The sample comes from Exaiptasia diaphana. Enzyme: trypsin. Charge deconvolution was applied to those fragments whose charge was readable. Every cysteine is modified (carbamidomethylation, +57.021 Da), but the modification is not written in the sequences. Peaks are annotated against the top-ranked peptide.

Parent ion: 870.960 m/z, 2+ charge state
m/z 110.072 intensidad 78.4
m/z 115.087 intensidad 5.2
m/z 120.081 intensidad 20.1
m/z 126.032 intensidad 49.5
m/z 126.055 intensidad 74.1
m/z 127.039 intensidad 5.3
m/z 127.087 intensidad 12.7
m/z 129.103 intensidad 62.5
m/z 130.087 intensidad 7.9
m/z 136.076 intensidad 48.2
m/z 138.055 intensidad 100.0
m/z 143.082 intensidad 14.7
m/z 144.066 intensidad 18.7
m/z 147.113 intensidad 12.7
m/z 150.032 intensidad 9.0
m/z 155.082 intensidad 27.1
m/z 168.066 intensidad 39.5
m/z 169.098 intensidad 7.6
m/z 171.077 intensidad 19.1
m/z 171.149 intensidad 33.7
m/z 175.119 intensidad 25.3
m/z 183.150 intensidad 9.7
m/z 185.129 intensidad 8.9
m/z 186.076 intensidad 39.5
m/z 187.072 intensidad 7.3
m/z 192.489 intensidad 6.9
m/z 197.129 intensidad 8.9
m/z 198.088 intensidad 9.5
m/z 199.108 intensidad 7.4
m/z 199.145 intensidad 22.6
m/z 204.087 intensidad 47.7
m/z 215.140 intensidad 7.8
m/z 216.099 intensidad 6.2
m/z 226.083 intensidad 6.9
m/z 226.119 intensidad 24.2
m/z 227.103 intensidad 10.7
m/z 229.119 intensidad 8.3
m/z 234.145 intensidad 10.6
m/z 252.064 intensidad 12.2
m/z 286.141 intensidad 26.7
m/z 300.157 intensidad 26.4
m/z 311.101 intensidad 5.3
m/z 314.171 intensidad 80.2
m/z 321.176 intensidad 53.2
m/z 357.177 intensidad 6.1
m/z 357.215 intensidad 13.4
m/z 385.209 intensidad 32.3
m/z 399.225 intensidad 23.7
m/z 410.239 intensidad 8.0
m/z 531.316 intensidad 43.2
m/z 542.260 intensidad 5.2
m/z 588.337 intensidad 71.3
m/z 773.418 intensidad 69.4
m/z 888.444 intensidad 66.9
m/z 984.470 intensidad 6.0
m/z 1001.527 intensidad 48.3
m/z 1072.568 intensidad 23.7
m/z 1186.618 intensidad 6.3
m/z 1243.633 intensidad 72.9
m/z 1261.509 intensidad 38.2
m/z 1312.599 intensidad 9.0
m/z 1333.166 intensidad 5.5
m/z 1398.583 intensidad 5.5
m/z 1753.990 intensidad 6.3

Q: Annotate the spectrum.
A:
129.103,y(1)-H2O+
130.087,y(1)-NH3+
147.113,y(1)+
171.149,a(2)+
199.145,b(2)+
234.145,y(2)+
286.141,internal VDA
300.157,internal DAL
314.171,b(3)+
321.176,y(3)+
357.177,internal DALG
357.215,a(4)+
385.209,b(4)+
399.225,internal VDAL
531.316,y(5)+
588.337,y(6)+
773.418,y(8)+
888.444,y(9)+
1001.527,y(10)+
1072.568,y(11)+
1186.618,y(12)+
1243.633,y(13)+

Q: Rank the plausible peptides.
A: {"VVDALGNAIDGQGPISSK": 0.99}

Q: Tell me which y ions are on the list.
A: y1, y2, y3, y5, y6, y8, y9, y10, y11, y12 and y13.

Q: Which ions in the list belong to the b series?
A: b2, b3 and b4.

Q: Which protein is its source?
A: ATP synthase subunit alpha (A0A913X1G2), residues 152 to 169.

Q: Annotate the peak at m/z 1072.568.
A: At m/z 1072.568: y(11)+, corresponding to the last 11 residues (AIDGQGPISSK), charge 1+.